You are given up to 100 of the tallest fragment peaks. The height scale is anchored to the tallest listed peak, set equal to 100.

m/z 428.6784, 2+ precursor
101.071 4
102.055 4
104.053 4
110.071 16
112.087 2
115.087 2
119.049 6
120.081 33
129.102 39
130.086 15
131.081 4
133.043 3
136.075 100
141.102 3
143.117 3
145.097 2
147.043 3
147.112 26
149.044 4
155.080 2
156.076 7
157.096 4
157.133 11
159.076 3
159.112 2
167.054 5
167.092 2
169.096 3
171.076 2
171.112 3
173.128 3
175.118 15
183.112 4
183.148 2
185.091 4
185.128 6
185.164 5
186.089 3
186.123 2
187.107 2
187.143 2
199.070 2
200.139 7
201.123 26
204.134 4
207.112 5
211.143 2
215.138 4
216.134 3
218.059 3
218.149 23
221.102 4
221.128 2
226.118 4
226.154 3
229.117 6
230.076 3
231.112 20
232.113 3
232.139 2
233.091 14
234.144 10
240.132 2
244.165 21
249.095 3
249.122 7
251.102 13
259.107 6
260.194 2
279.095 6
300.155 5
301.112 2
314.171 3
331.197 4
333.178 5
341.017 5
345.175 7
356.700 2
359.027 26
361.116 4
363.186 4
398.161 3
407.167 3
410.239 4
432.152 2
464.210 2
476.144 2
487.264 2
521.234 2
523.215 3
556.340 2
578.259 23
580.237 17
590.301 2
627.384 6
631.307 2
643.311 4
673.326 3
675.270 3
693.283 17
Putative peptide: YDGGMDAK (99%)
Molecular formula: C35H53N9O14S | Calculated mass: 855.3433 Da | Error: -1.2 ppm | Backbone bonds with an ion: 7 of 7 | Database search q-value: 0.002 | Observed mass: 855.342 Da
Peaks accounted for:
imm. M	104.053
y1-18	129.102
y1-17	130.086
imm. Y	136.075
y1	147.112
y2-18	200.139
y2-17	201.123
y2	218.149
int. DGG	230.076
a2	251.102
b2	279.095
y3	333.178
int. DGGM	361.116
y4	464.210
y5	521.234
y6	578.259
y7-18	675.270
y7	693.283

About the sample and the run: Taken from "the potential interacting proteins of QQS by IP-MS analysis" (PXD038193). In terms of species, the sample is from Arabidopsis thaliana. Digestion was done with trypsin. Mass spectrometer: LTQ. Fragmentation method: HCD.